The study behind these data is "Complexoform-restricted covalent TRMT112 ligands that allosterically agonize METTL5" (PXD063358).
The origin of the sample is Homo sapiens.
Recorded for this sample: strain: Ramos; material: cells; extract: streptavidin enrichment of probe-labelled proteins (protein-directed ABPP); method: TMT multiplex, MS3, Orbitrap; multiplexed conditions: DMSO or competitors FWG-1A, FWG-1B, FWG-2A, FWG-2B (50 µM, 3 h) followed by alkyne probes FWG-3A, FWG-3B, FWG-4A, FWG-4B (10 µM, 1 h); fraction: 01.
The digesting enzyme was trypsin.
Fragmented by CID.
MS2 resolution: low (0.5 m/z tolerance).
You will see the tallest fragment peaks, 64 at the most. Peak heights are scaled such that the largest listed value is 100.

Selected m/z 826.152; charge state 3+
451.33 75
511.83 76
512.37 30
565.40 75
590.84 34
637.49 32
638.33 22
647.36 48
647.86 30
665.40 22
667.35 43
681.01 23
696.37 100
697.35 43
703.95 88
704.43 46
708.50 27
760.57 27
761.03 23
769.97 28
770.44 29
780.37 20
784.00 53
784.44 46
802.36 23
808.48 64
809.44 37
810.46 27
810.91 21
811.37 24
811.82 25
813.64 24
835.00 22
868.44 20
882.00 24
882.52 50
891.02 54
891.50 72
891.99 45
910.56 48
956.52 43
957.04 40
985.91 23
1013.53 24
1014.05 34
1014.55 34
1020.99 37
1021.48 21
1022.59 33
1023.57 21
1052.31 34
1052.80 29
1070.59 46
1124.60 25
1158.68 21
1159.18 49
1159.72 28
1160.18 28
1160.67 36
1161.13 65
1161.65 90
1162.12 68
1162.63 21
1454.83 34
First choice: (+304.21)-GLK(+304.21)DGTILC(+57.02)TLMNK(+304.21) - 0.99
PTMs: a TMTpro tag on the N-terminus, a TMTpro tag on K3, carbamidomethylation on C9 and a TMTpro tag on K14; Calculated mass: 2475.4375 Da; Intensity explained: 38%; Cleavages seen: 8 of 13; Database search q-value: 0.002; Protein: Calponin-2 (CNN2, Q99439); Protein positions: 53-66; Protein's organism: Homo sapiens; Precursor neutral mass: 2475.434 Da
Assigned peaks: y(1) = 451.33 | b(4)^2 = 511.83 | y(2) = 565.40 | b(6)^2 = 590.84 | b(7)^2 = 647.36 | y(3) = 696.37 | y(3)+i = 697.35 | b(8)^2 = 703.95 | b(9)^2 = 784.00 | b(11)-H2O^2 = 882.00 | b(11)^2 = 891.50 | y(5) = 910.56 | b(12)^2 = 956.52 | b(13)^2 = 1014.05 | b(4) = 1022.59 | b(4)+i = 1023.57 | y(6) = 1070.59 | y(10) = 1454.83